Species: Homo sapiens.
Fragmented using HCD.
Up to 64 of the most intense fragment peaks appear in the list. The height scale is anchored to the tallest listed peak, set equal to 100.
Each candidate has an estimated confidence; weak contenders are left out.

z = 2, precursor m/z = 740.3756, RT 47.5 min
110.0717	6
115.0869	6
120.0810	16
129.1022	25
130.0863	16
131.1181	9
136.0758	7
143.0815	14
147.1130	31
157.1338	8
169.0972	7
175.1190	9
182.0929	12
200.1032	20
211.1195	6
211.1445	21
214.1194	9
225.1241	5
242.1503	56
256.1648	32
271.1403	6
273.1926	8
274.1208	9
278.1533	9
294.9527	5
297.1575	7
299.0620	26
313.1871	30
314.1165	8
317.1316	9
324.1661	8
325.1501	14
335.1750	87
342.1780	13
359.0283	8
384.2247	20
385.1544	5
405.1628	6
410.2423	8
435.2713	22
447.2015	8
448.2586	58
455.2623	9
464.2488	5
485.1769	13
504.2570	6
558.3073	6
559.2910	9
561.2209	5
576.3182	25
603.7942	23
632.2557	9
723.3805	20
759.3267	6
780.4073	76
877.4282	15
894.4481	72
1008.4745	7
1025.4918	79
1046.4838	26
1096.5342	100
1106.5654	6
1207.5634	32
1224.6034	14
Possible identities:
  AAIQAMNGFQIGMK: near certain
Mods: none
Chemical formula: C64H106N18O18S2
Calculated monoisotopic mass: 1478.7374 Da
Precursor neutral mass: 1478.737 Da
Order taken from the database: none
Annotated peaks: 1096.5342 = y_10 | 335.1750 = y_3 | 1025.4918 = y_9 | 780.4073 = y_7 | 894.4481 = y_8 | 448.2586 = y_4 | 242.1503 = int(IQ) | 1207.5634 = y_11-NH3 | 256.1648 = b_3 | 147.1130 = y_1 | 313.1871 = int(AIQ) | 576.3182 = y_5 | 129.1022 = y_1-H2O | 384.2247 = b_4 | 200.1032 = int(QA) | 723.3805 = y_6 | 130.0863 = y_1-NH3 | 120.0810 = imm(F) | 877.4282 = y_8-NH3 | 143.0815 = b_2 | 278.1533 = y_2 | 455.2623 = b_5 | 559.2910 = y_5-NH3 | 447.2015 = int(NGFQ) | 1008.4745 = y_9-NH3 | 115.0869 = a_2